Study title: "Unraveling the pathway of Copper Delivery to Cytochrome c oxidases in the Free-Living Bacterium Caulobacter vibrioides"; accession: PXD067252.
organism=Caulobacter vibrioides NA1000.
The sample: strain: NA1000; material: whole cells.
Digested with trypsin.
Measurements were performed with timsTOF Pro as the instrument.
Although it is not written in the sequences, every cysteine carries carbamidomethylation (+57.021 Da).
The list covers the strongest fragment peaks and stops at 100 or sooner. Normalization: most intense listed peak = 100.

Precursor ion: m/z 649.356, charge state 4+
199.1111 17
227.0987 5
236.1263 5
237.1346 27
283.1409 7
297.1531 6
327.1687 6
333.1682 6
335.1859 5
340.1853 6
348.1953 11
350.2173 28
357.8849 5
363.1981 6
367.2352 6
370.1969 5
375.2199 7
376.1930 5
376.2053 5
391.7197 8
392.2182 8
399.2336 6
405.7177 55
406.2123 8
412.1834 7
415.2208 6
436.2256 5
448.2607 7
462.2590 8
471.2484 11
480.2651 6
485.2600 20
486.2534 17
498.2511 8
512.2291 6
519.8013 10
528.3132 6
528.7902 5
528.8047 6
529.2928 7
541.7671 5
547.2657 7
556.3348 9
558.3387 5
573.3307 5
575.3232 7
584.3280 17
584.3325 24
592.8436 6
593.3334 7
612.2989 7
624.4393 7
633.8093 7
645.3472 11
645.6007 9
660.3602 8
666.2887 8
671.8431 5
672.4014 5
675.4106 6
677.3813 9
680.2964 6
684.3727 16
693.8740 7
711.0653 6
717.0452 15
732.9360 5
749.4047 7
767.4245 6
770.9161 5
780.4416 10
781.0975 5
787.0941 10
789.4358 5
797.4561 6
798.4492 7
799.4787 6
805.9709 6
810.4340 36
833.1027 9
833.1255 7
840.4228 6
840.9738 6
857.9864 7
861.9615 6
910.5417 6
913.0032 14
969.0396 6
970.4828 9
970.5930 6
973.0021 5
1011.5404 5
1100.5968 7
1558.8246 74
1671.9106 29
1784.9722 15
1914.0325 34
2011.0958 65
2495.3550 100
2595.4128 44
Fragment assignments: [(2495.36, "y23"), (1558.82, "y15"), (2011.10, "y19"), (405.72, "b7^2"), (810.43, "b7"), (1914.03, "y18"), (1671.91, "y16"), (350.22, "b3"), (237.13, "b2"), (584.33, "b5"), (485.26, "internal HLPH"), (1784.97, "y17"), (556.33, "a5"), (462.26, "b8^2"), (660.36, "y6"), (547.27, "y5"), (693.87, "y13^2"), (327.17, "internal PGAT"), (340.19, "internal PEI"), (770.92, "y15-H2O^2")]
Top hit: VHLPHPEILTAMRPGATLLLDDGK
Assignment confidence: fairly confident, 90%
Alternative assignments: none
Formula: C116H192N32O33S; Theoretical neutral mass: 2593.4050 Da; Backbone bonds with an ion: 11 of 23; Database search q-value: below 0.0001; Protein: Pyruvate kinase (CCNA_02130, A0A0H3C915); Position in protein: 107-130; Taxon: Caulobacter vibrioides; Neutral mass: 2593.395 Da